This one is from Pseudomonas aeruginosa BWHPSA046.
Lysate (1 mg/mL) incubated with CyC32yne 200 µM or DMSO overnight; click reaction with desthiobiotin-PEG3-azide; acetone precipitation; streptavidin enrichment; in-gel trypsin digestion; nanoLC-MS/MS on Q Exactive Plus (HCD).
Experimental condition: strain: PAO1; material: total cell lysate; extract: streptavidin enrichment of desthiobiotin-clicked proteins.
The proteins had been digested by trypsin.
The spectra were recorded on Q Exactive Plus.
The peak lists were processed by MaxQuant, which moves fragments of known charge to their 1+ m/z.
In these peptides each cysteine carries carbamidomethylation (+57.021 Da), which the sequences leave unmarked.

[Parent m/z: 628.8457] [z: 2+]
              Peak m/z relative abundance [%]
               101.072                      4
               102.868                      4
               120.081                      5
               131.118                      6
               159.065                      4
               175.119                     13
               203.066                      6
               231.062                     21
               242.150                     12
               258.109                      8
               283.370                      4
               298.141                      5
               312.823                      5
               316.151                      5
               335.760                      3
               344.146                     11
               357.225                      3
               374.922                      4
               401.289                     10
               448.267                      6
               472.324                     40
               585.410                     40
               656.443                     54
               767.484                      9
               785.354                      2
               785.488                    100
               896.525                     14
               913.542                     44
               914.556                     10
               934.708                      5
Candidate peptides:
- DDLQEAIALLR - 0.99
Calculated monoisotopic mass: 1255.6772 Da; Precursor mass error: -0.3 ppm; Bonds covered: 8 of 10; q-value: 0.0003; Protein: Cyclic di-GMP-binding protein PA4395 (PA4395, Q9HW11); Protein positions: 134-144; Taxon: Pseudomonas aeruginosa
Peak identities: immonium Q (101.072) | y1 (175.119) | a2 (203.066) | b2 (231.062) | int(LQ) (242.150) | int(QE) (258.109) | a3 (316.151) | b3 (344.146) | y3 (401.289) | y8-H2O(2+) (448.267) | y4 (472.324) | y5 (585.410) | y6 (656.443) | y7-H2O (767.484) | y7 (785.488) | y8-NH3 (896.525) | y8 (913.542)